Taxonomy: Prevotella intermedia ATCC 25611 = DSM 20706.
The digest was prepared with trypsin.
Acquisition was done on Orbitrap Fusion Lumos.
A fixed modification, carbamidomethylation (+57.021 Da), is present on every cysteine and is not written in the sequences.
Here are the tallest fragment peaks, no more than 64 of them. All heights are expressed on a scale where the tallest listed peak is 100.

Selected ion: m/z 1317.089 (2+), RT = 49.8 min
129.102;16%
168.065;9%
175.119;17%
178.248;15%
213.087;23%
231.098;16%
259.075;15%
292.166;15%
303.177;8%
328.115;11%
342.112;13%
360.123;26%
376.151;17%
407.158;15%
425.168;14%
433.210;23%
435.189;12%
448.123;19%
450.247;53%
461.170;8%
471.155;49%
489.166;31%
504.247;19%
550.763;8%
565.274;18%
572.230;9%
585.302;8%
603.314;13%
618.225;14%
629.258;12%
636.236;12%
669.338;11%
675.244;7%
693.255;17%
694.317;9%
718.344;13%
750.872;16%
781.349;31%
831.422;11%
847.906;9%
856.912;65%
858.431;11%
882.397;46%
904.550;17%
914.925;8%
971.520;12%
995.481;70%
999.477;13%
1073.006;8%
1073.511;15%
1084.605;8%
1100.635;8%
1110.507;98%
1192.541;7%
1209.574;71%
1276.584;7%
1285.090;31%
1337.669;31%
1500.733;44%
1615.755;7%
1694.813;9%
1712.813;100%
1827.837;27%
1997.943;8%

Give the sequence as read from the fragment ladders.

The precursor appears at m/z 1317.089 with charge 2+; its neutral mass is 2632.163 Da.

The y series is read from the C-terminus and starts from water plus a proton (19.018):
y1 175.119: +156.101 = R
y2 303.177: +128.058 = Q
y3 450.247: +147.070 = F
y4 565.274: +115.027 = D
y5 694.317: +129.043 = E
y6 781.349: +87.032 = S
y7 882.397: +101.048 = T
y8 995.481: +113.084 = L/I
y9 1110.507: +115.026 = D
y10 1209.574: +99.067 = V
y11 1337.669: +128.095 = K
y12 1500.733: +163.064 = Y
y13 1615.755: +115.022 = D
y14 1712.813: +97.058 = P
y15 1827.837: +115.024 = D
y17 1997.943: +170.106 = a gap that may be A + V, or G + L/I (this step gives no order)
Step from the last y ion to MH+: 635.23 = an unresolved gap

b series from the N-terminal end, starting value H+ (1.007):
b2 259.075: +258.068 = tentatively E + E
b3 360.123: +101.048 = T
b4 489.166: +129.043 = E
b5 636.236: +147.070 = F
b6 693.255: +57.019 = G

The complement of y 1827.837 lies 113.09 from b 693.255: L/I

Combined: (258.068 Da)TEFGLDPDYKVDLTSEDFQR. These steps give only the mass of each gap. L stands for leucine or isoleucine, which have the same mass.

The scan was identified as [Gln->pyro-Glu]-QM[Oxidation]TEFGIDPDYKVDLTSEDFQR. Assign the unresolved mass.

- [Gln->pyro-Glu]-QM[Oxidation]: calculated 258.067, observed 258.068
Calculated mass 2632.164 Da; observed 2632.163 Da.

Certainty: 0.99
Fragment annotation: 175.119 y1; 213.087 DP internal; 231.098 TE internal; 259.075 b2; 292.166 YK internal; 303.177 y2; 328.115 DPD internal; 342.112 b3-H2O; 360.123 b3; 376.151 PDY internal; 425.168 b4-CH4SO; 433.210 FGID internal; 435.189 TEFG internal; 450.247 y3; 461.170 a4; 471.155 b4-H2O; 489.166 b4; 504.247 PDYK internal; 565.274 y4; 603.314 PDYKV internal; 618.225 b5-H2O; 629.258 b6-CH4SO; 636.236 b5; 669.338 y11^2; 675.244 b6-H2O; 693.255 b6; 694.317 y5; 718.344 PDYKVD internal; 750.872 y12^2; 781.349 y6; 847.906 y14-H2O^2; 856.912 y14^2; 882.397 y7; 995.481 y8; 999.477 y17^2; 1073.006 y18^2; 1073.511 y18^2+i; 1110.507 y9; 1192.541 y10-NH3; 1209.574 y10; 1285.090 p-CH4SO^2; 1337.669 y11; 1500.733 y12; 1615.755 y13; 1694.813 y14-H2O; 1712.813 y14; 1827.837 y15; 1997.943 y17